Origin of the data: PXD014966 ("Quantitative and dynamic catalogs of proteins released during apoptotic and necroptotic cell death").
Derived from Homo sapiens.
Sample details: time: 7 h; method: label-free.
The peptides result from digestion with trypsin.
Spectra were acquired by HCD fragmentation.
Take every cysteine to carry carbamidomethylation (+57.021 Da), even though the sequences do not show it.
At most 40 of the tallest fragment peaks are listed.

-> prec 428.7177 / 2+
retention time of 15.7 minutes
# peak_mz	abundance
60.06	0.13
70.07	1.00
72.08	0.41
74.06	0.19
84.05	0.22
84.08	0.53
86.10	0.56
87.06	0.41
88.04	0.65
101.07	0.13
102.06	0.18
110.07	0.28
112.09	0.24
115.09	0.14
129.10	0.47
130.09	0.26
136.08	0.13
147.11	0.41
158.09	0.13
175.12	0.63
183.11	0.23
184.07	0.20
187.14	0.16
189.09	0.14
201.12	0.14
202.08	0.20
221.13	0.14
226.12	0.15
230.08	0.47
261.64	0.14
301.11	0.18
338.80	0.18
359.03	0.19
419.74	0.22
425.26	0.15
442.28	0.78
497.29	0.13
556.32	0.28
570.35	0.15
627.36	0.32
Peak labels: 70.07: imm P; 86.10: imm L/I; 87.06: a1; 88.04: imm D; 112.09: imm R-NH3; 158.09: y1-NH3; 175.12: y1; 202.08: a2; 230.08: b2; 301.11: b3; 425.26: y4-NH3; 442.28: y4; 556.32: y5; 627.36: y6
Ranking:
- NDANPGIR [secure]
Modifications: none
Elemental formula: C34H57N13O13
Calculated monoisotopic mass: 855.4199 Da
Precursor mass error: +1.1 ppm
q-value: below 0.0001
From protein: Serine/threonine-protein phosphatase 6 regulatory ankyrin repeat subunit A (ANKRD28, O15084)
Position in protein: 494-501